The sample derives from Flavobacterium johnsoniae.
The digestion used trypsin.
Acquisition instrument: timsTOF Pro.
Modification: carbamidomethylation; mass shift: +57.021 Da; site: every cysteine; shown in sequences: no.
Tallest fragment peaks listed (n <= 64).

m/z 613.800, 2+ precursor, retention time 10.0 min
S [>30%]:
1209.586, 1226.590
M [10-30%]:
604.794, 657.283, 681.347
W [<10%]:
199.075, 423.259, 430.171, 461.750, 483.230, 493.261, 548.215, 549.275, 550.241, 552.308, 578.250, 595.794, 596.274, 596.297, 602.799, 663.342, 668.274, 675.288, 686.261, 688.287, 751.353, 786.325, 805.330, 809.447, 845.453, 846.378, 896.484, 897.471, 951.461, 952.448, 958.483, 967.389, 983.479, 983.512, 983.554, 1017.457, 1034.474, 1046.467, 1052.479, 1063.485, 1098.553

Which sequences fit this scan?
{"ENSSKEEYLK": "99%"}

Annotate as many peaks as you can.
1226.590 -> parent | 604.794 -> parent-H2O^2+ | 657.283 -> b6-H2O | 681.347 -> y5 | 423.259 -> y3 | 786.325 -> b7-H2O | 967.389 -> b8 | 983.512 -> y8 | 549.275 -> y9^2+ | 552.308 -> y4 | 809.447 -> y6 | 896.484 -> y7 | 675.288 -> b6 | 663.342 -> y5-H2O

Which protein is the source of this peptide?
Phosphohexomutase (BKM63_02725, A0A1J7BWW5), residues 141 to 150; the same sequence is also encoded elsewhere (other genes: 1).

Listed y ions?
y3, y4, y5, y6, y7, y8 and y9.

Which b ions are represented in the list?
b6 and b8.